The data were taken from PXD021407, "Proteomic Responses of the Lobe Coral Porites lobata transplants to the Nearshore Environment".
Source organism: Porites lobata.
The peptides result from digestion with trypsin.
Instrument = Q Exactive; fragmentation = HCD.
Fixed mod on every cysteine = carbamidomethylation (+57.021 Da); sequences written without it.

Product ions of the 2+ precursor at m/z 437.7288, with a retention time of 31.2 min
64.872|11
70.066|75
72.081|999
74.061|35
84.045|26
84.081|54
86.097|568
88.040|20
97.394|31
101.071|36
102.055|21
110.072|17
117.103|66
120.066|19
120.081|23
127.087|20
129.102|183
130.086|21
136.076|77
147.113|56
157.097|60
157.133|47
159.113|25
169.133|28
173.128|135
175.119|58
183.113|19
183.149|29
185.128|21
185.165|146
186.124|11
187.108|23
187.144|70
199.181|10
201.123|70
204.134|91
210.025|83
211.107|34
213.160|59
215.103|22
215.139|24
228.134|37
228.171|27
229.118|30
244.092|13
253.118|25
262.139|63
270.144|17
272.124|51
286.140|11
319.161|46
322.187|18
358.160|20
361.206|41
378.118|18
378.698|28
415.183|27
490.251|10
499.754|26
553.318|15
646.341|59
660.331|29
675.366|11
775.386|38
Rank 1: VGDIEVKD, favoured; EVIDVDGK, outside chance
Another sequence also explains some of the peaks.
Fragment matches, taking the likeliest candidate:
| m/z | ion |
|---|---|
| 72.081 | immonium V |
| 84.045 | immonium E-H2O |
| 84.081 | immonium K-NH3 |
| 86.097 | immonium L/I |
| 88.040 | immonium D |
| 102.055 | immonium E |
| 129.102 | a2 |
| 157.097 | b2 |
| 201.123 | int. DI-CO |
| 228.171 | int. VK |
| 229.118 | int. DI |
| 262.139 | y2 |
| 272.124 | b3 |
| 286.140 | int. GDI |
| 358.160 | int. DIE |
| 361.206 | y3 |
| 415.183 | int. GDIE |
| 490.251 | y4 |
| 775.386 | y7 |